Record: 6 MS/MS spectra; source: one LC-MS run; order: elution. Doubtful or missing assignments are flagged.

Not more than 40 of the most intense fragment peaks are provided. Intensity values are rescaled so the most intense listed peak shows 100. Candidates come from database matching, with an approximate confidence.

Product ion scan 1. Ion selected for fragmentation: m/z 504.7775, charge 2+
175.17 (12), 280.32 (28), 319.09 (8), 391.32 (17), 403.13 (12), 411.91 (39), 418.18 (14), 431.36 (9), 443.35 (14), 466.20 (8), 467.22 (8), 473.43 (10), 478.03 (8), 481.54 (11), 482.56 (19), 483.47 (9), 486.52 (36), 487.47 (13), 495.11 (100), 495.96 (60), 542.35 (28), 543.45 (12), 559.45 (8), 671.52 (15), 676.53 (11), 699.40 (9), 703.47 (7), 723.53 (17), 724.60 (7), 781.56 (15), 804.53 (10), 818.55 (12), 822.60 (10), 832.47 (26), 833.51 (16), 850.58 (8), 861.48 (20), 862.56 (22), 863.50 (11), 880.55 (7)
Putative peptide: GEVTRVGYK (confidence 99%)
PTMs: none
Molecular formula: C44H73N13O14
Backbone bonds with an ion: 5 of 8
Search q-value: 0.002
Cleavage: one end was not made by the enzyme
Order not fixed by the main ion series: G1-E2, T4-R5, V6-G7
Matched peaks:
ion	m/z
y7++	411.91
y4	466.20
b7	699.40
y6	723.53
y6 M+1	724.60
y7-H2O	804.53
y7	822.60
b8	862.56
b8 M+1	863.50

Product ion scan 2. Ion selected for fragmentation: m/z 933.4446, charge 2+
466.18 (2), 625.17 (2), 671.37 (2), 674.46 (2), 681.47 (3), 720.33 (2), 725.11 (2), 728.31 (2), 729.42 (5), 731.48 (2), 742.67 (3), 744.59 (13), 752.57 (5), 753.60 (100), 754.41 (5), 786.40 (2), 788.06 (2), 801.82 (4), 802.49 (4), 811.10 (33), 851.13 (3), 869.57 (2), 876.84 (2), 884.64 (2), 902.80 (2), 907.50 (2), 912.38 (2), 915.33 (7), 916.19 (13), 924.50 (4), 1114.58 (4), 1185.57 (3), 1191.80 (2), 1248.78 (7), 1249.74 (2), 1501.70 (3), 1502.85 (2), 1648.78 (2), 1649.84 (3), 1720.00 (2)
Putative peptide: NMN(+0.98)GTVGPRGEASQTFAK (confidence 95%)
PTMs: deamidation on N3
Molecular formula: C77H124N24O28S
Backbone bonds with an ion: 11 of 17
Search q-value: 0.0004
Order not fixed by the main ion series: G4-T5, G7-E11, S13-Q14
Matched peaks:
ion	m/z
y4	466.18
y12++	625.17
y13++	674.46
y6	681.47
y15-H2O++ or a8	744.59
y7	752.57
y15++	753.60
y16++	811.10
y17++	876.84
parent-H2O++	924.50
b11	1114.58
b12	1185.57
y12	1248.78
y12 M+1	1249.74
b15	1501.70
b15 M+1	1502.85
b16	1648.78
b16 M+1	1649.84
b17	1720.00

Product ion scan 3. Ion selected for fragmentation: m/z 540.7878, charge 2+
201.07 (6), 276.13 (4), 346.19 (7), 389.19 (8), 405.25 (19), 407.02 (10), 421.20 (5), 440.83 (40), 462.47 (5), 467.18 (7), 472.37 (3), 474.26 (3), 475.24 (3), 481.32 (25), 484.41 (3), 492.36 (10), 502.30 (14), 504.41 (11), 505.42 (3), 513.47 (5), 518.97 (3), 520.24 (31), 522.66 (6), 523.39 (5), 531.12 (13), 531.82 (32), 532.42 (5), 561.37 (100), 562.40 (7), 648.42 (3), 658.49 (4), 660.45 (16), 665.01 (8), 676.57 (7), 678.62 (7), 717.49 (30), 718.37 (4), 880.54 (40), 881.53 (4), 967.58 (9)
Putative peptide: ISYGVGVERT (confidence 99%)
PTMs: none
Molecular formula: C47H77N13O16
Backbone bonds with an ion: 9 of 9
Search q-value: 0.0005
Cleavage: one end was not made by the enzyme
Order not fixed by the main ion series: none
Matched peaks:
ion	m/z
b2	201.07
y2	276.13
b3-H2O	346.19
y3	405.25
b4	421.20
y8++	440.83
b9++	481.32
y9++	484.41
a5	492.36
b5-H2O	502.30
y4	504.41
y4 M+1	505.42
b5	520.24
parent-H2O++	531.82
y5	561.37
y5 M+1	562.40
a7	648.42
b7-H2O	658.49
y6	660.45
b7	676.57
y7	717.49
y7 M+1	718.37
y8	880.54
y8 M+1	881.53
y9	967.58

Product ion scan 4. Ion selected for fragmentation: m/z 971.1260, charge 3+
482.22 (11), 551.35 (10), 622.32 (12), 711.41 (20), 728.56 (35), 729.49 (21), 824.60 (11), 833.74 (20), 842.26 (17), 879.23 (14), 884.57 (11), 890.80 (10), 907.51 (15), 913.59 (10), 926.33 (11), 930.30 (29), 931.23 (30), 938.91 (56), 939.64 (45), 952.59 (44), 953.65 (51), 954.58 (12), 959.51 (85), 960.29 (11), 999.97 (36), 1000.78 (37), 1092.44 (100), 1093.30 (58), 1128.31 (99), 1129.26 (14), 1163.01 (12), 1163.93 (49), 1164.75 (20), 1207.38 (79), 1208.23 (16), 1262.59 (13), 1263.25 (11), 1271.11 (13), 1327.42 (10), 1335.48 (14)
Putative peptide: QNQQSAAGQGQFGTEFASETN(+0.98)AQQVRK (confidence 35%) or QNQQSAAGQGQFGTEFASETNAQQ(+0.98)VRK (confidence 20%) or QNQQSAAGQGQFGTEFASETNAQ(+0.98)QVRK (confidence 20%)
Matched peaks for the first candidate:
ion	m/z
b4-NH3	482.22
y6-H2O or b7-NH3	711.41
y15++	833.74
y25+++	890.80
y16++	907.51
b9	913.59
y18++	999.97
y20++ or b21++	1092.44
y21++	1128.31
y22++	1163.93
y23++	1207.38
y24++	1271.11
y25++	1335.48

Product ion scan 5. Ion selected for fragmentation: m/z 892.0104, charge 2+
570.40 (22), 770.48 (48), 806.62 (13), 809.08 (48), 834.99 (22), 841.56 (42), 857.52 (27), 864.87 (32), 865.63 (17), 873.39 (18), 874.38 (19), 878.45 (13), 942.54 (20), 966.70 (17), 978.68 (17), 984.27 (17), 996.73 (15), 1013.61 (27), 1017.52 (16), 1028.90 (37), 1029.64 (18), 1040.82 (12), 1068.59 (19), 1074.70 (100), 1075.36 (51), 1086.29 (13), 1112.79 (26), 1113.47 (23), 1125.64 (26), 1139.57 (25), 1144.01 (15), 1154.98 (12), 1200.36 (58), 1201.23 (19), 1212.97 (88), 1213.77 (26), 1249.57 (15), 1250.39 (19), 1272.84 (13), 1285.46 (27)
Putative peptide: GGLAVLFGNLAPD(+57.02)GAIIK (confidence 35%)
Matched peaks:
ion	m/z
y7	770.48
y16++	834.99
y8	841.56
b10	942.54
b11	1013.61
y10	1068.59
y11	1125.64
y12	1272.84

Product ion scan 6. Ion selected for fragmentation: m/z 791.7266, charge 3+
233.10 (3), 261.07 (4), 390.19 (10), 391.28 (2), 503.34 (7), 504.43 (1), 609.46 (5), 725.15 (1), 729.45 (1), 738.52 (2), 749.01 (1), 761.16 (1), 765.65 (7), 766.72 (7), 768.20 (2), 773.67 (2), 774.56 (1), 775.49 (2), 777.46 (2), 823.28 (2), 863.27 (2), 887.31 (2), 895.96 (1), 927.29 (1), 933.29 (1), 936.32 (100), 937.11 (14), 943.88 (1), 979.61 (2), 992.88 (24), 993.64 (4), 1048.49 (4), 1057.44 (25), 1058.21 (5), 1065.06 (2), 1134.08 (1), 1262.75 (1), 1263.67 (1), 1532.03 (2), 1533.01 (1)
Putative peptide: (+26.02)-AYELPELPYAYDALEPHIDK (confidence 35%)
Matched peaks:
ion	m/z
a2	233.10
b2	261.07
b3	390.19
b3 M+1	391.28
b4	503.34
b4 M+1	504.43
y5	609.46
y14++	823.28
y15++	887.31
y16++	936.32
y17++	992.88
y18++	1057.44

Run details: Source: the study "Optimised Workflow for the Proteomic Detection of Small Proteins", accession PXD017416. Organism: Bacillus subtilis subsp. subtilis str. 168. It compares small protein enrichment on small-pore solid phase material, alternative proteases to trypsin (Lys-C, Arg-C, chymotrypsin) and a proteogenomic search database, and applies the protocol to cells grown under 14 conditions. Sample details: strain: 168 trp+; material: cells (intracellular proteins); extract: Lys-C digest; method: LTQ Orbitrap Elite, CID. Protease used: trypsin. Fragmented using CID. Expect fragment mass errors of up to 0.5 m/z.